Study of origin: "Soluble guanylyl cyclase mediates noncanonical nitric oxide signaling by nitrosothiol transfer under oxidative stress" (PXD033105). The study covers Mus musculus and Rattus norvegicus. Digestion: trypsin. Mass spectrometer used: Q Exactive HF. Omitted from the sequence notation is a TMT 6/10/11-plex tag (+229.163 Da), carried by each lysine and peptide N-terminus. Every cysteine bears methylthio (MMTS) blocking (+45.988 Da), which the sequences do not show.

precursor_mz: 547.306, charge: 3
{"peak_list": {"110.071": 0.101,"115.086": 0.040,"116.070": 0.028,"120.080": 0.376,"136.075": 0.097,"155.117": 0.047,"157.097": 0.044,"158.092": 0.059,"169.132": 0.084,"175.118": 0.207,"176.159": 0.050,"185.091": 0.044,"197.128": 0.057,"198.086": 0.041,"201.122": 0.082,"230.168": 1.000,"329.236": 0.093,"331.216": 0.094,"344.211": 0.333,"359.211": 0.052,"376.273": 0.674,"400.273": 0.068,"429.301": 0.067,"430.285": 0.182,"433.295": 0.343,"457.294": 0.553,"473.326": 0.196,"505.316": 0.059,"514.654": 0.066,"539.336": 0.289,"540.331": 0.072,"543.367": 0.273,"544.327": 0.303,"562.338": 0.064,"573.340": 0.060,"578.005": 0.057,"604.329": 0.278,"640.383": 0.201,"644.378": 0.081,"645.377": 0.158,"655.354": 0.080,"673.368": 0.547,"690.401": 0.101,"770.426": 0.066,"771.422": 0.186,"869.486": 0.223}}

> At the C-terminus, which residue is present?
K = lysine.

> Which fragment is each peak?
y1 = 376.273 | y2 = 539.336 | y3 = 640.383 | y4 = 771.422 | b1 = 344.211 | b2 = 457.294 | b3 = 544.327 | b4 = 673.368 | b5 = 770.426 | b6 = 869.486 | b4-H2O = 655.354 | a2 = 429.301 | a4 = 645.377 | int. PV-CO = 169.132 | int. PV = 197.128 | int. LS = 201.122 | imm(Y) = 136.075 | cleaved tag = 230.168

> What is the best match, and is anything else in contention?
{"NLSEPVMTYK": "99%"}

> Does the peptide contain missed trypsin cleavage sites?
Count: 0.